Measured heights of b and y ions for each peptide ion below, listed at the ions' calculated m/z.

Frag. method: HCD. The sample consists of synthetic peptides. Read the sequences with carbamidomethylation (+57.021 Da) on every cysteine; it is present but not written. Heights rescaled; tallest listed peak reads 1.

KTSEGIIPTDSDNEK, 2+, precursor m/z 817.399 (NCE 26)
1. '390.198' '0.067' <y3>
2. '592.257' '0.200' <y5>
3. '616.330' '0.200' <b6>
4. '729.414' '0.667' <b7>
5. '905.385' '1.000' <y8>
6. '1018.469' '0.267' <y9>
7. '1042.542' '0.133' <b10>
8. '1188.574' '0.133' <y11>
9. '1404.649' '0.133' <y13>
10. '1505.697' '0.067' <y14>

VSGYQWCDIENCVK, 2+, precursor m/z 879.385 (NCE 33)
1. '147.113' '0.140' <y1>
2. '187.108' '0.200' <b2>
3. '244.129' '0.180' <b3>
4. '246.181' '0.100' <y2>
5. '406.212' '0.270' <y3>
6. '407.193' '0.120' <b4>
7. '519.223' '0.030' <y8++>
8. '520.255' '0.480' <y4>
9. '535.251' '0.120' <b5>
10. '612.263' '0.030' <y9++>
11. '649.297' '0.480' <y5>
12. '676.292' '0.080' <y10++>
13. '721.330' '0.060' <b6>
14. '762.381' '0.360' <y6>
15. '877.408' '0.440' <y7>
16. '881.361' '0.020' <b7>
17. '996.388' '0.030' <b8>
18. '1037.439' '0.900' <y8>
19. '1223.518' '1.000' <y9>
20. '1351.577' '0.170' <y10>
21. '1352.558' '0.090' <b11>
22. '1514.640' '0.020' <y11>
23. '1571.662' '0.050' <y12>
24. '1658.694' '0.020' <y13>

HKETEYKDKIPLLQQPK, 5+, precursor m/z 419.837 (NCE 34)
1. '122.586' '0.020' <y2++>
2. '147.113' '0.370' <y1>
3. '244.166' '1.000' <y2>
4. '248.629' '0.020' <b4++>
5. '266.161' '0.240' <b2>
6. '307.187' '0.040' <y5++>
7. '313.151' '0.040' <b5++>
8. '344.498' '0.010' <b8+++>
9. '372.224' '0.080' <y3>
10. '387.196' '0.040' <b9+++>
11. '394.682' '0.060' <b6++>
12. '395.204' '0.100' <b3>
13. '424.891' '0.180' <b10+++>
14. '457.242' '0.340' <b11+++>
15. '458.730' '0.060' <b7++>
16. '494.937' '0.080' <b12+++>
17. '496.251' '0.030' <b4>
18. '500.283' '0.270' <y4>
19. '516.243' '0.130' <b8++>
20. '532.631' '0.020' <b13+++>
21. '580.291' '0.180' <b9++>
22. '613.367' '0.170' <y5>
23. '625.294' '0.170' <b5>
24. '636.833' '0.270' <b10++>
25. '685.359' '0.040' <b11++>
26. '726.451' '0.020' <y6>
27. '741.901' '0.030' <b12++>
28. '788.357' '0.070' <b6>
29. '916.452' '0.030' <b7>
30. '1031.479' '0.030' <b8>

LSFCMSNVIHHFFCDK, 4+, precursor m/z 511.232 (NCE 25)
1. '147.113' '0.040' <y1>
2. '201.123' '0.320' <b2>
3. '401.531' '0.020' <y9+++>
4. '422.170' '0.030' <y3>
5. '427.187' '0.040' <y6++>
6. '439.545' '0.030' <y10+++>
7. '468.556' '0.080' <y11+++>
8. '495.716' '0.380' <y7++>
9. '508.222' '0.200' <b4>
10. '552.258' '0.530' <y8++>
11. '565.579' '0.420' <y13+++>
12. '569.239' '0.040' <y4>
13. '601.792' '0.320' <y9++>
14. '614.602' '1.000' <y14+++>
15. '639.263' '0.040' <b5>
16. '643.613' '0.590' <y15+++>
17. '658.814' '0.640' <y10++>
18. '702.330' '0.770' <y11++>
19. '716.307' '0.100' <y5>
20. '767.850' '0.740' <y12++>
21. '840.338' '0.080' <b7>
22. '847.865' '0.800' <y13++>
23. '853.366' '0.140' <y6>
24. '990.425' '0.100' <y7>

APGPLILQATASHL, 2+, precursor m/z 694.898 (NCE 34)
1. '132.102' '0.030' <y1>
2. '169.097' '0.340' <b2>
3. '226.119' '0.150' <b3>
4. '269.161' '0.820' <y2>
5. '323.171' '0.040' <b4>
6. '356.193' '0.420' <y3>
7. '427.230' '0.230' <y4>
8. '436.255' '0.180' <b5>
9. '528.278' '0.310' <y5>
10. '549.340' '0.250' <b6>
11. '582.343' '0.290' <y11++>
12. '599.315' '0.460' <y6>
13. '610.854' '0.040' <y12++>
14. '629.351' '0.050' <b13++>
15. '659.380' '0.470' <y13++>
16. '662.424' '0.090' <b7>
17. '727.373' '0.430' <y7>
18. '790.482' '0.130' <b8>
19. '840.457' '1.000' <y8>
20. '861.519' '0.060' <b9>
21. '953.541' '0.450' <y9>
22. '962.567' '0.040' <b10>
23. '1033.604' '0.040' <b11>
24. '1066.625' '0.140' <y10>
25. '1120.636' '0.050' <b12>
26. '1163.678' '0.140' <y11>
27. '1220.700' '0.430' <y12>

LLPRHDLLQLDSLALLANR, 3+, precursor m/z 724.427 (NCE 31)
1. '175.119' '0.170' <y1>
2. '227.175' '0.420' <b2>
3. '289.162' '0.080' <y2>
4. '360.199' '0.270' <y3>
5. '366.711' '0.170' <b6++>
6. '423.253' '0.350' <b7++>
7. '473.283' '0.490' <y4>
8. '479.795' '0.230' <b8++>
9. '543.825' '0.980' <b9++>
10. '586.367' '0.560' <y5>
11. '600.367' '0.310' <b10++>
12. '657.404' '1.000' <y6>
13. '657.880' '0.440' <b11++>
14. '701.396' '0.410' <b12++>
15. '732.415' '0.490' <b6>
16. '757.938' '0.070' <b13++>
17. '770.488' '0.260' <y7>
18. '793.457' '0.210' <b14++>
19. '845.499' '0.280' <b7>
20. '849.999' '0.080' <b15++>
21. '857.520' '0.590' <y8>
22. '958.583' '0.420' <b8>
23. '972.547' '0.830' <y9>
24. '973.053' '0.670' <y17++>
25. '1085.631' '0.410' <y10>
26. '1086.642' '0.330' <b9>
27. '1213.690' '0.180' <y11>
28. '1314.753' '0.050' <b11>

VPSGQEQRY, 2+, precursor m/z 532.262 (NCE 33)
1. '182.081' '0.010' <y1>
2. '197.128' '0.060' <b2>
3. '284.160' '0.010' <b3>
4. '338.182' '0.020' <y2>
5. '466.241' '0.080' <y3>
6. '482.728' '1.000' <y8++>
7. '595.283' '0.080' <y4>
8. '723.342' '0.040' <y5>
9. '780.363' '0.250' <y6>
10. '867.396' '0.650' <y7>
11. '964.448' '0.210' <y8>

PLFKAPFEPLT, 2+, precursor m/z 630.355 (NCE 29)
1. '120.066' '0.190' <y1>
2. '211.144' '0.740' <b2>
3. '233.150' '0.050' <y2>
4. '330.202' '0.620' <y3>
5. '358.213' '0.060' <b3>
6. '401.237' '0.080' <b7++>
7. '465.758' '0.140' <b8++>
8. '486.307' '0.120' <b4>
9. '514.284' '1.000' <b9++>
10. '557.345' '0.240' <b5>
11. '570.826' '0.200' <b10++>
12. '774.403' '0.080' <y7>
13. '801.466' '0.060' <b7>
14. '902.498' '0.070' <y8>
15. '930.508' '0.850' <b8>
16. '1049.567' '0.240' <y9>
17. '1162.651' '0.060' <y10>

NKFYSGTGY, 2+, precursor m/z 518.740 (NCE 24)
1. '182.081' '0.710' <y1>
2. '239.103' '1.000' <y2>
3. '243.145' '0.270' <b2>
4. '340.150' '0.150' <y3>
5. '390.214' '0.170' <b3>
6. '397.172' '0.120' <y4>
7. '399.693' '0.040' <b7++>
8. '428.203' '0.060' <b8++>
9. '484.204' '0.460' <y5>
10. '553.277' '0.510' <b4>
11. '640.309' '0.160' <b5>
12. '647.267' '0.150' <y6>
13. '697.330' '0.140' <b6>
14. '794.336' '0.330' <y7>
15. '798.378' '0.630' <b7>
16. '855.400' '0.590' <b8>
17. '922.430' '0.050' <y8>

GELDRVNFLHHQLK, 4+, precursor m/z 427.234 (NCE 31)
1. '147.113' '0.350' <y1>
2. '187.071' '0.450' <b2>
3. '260.197' '0.090' <y2>
4. '263.161' '0.100' <y4++>
5. '331.690' '0.260' <y5++>
6. '379.217' '0.060' <y9+++>
7. '388.255' '0.090' <y3>
8. '431.251' '0.140' <y10+++>
9. '461.767' '0.060' <y7++>
10. '469.593' '0.300' <y11+++>
11. '507.288' '1.000' <y12+++>
12. '518.788' '0.080' <y8++>
13. '525.314' '0.450' <y4>
14. '550.302' '0.030' <y13+++>
15. '568.322' '0.040' <y9++>
16. '646.373' '0.030' <y10++>
17. '662.373' '0.450' <y5>
18. '670.352' '0.010' <b6>
19. '703.886' '0.040' <y11++>
20. '775.457' '0.060' <y6>

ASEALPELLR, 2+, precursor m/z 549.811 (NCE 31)
1. '159.076' '0.070' <b2>
2. '175.119' '0.040' <y1>
3. '288.119' '0.140' <b3>
4. '288.203' '0.010' <y2>
5. '314.195' '0.090' <y5++>
6. '359.156' '0.160' <b4>
7. '370.737' '0.010' <y6++>
8. '401.287' '0.040' <y3>
9. '472.240' '0.030' <b5>
10. '530.330' '0.020' <y4>
11. '627.382' '1.000' <y5>
12. '740.466' '0.180' <y6>
13. '811.504' '0.190' <y7>
14. '940.546' '0.080' <y8>
15. '1027.578' '0.010' <y9>

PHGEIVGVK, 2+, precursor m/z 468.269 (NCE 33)
1. '147.113' '0.370' <y1>
2. '235.119' '0.470' <b2>
3. '246.181' '0.070' <y2>
4. '292.140' '0.020' <b3>
5. '303.203' '0.150' <y3>
6. '402.271' '0.080' <y4>
7. '419.743' '1.000' <y8++>
8. '421.183' '0.050' <b4>
9. '515.355' '0.040' <y5>
10. '534.267' '0.060' <b5>
11. '633.336' '0.030' <b6>
12. '644.398' '0.040' <y6>
13. '690.357' '0.140' <b7>
14. '701.419' '0.510' <y7>
15. '789.425' '0.030' <b8>
16. '838.478' '0.120' <y8>

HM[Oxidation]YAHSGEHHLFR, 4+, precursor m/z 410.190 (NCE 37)
1. '175.119' '0.480' <y1>
2. '285.102' '0.170' <b2>
3. '286.669' '0.510' <y4++>
4. '322.187' '0.550' <y2>
5. '328.634' '0.040' <b5++>
6. '355.198' '0.230' <y5++>
7. '373.853' '0.040' <y9+++>
8. '400.661' '0.020' <b7++>
9. '435.271' '1.000' <y3>
10. '448.165' '0.090' <b3>
11. '448.230' '0.070' <y7++>
12. '491.746' '0.200' <y8++>
13. '519.202' '0.100' <b4>
14. '560.276' '0.020' <y9++>
15. '572.330' '0.590' <y4>
16. '595.794' '0.020' <y10++>
17. '709.389' '0.120' <y5>
18. '895.453' '0.060' <y7>
19. '982.485' '0.100' <y8>